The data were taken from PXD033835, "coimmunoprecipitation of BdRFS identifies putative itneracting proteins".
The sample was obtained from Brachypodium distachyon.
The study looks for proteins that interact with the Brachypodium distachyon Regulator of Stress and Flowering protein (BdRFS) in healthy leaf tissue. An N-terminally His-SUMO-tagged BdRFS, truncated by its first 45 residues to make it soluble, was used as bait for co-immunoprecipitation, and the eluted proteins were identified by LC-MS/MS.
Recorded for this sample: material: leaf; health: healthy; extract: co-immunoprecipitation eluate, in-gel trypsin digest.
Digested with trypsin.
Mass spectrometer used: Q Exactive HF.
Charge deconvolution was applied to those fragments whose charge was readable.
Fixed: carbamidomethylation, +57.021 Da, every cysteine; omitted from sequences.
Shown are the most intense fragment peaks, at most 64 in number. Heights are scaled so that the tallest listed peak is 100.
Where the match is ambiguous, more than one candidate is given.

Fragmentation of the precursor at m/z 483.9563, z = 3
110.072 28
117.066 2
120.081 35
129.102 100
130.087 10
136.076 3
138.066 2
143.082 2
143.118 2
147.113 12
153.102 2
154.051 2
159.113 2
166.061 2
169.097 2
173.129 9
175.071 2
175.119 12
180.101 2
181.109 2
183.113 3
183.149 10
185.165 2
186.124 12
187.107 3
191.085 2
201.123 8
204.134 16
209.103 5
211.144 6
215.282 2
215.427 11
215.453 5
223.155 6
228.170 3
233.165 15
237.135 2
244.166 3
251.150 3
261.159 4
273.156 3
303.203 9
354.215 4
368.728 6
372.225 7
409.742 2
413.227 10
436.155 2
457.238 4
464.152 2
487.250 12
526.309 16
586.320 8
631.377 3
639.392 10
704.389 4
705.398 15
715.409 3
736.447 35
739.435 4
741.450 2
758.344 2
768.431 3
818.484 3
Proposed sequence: SGKVDVKPLITHR
Est. probability: 99%
Modifications: none
Monoisotopic mass: 1448.8463 Da
Intensity explained: 29%
Cleavages seen: 9 of 12
Protein match: Enoyl reductase (ER) domain-containing protein (LOC100834423, I1I971)
Measured neutral mass: 1448.847 Da
Residues whose order the peaks leave open: S1-K3, T11-H12
Fragment ions: immonium H = 110.072 | a2 = 117.066 | y1 = 175.119 | b3 = 273.156 | b4-H2O = 354.215 | y6 2+ = 368.728 | b4 = 372.225 | y3 = 413.227 | b5 = 487.250 | y4 = 526.309 | b6 = 586.320 | y5 = 639.392 | y6 = 736.447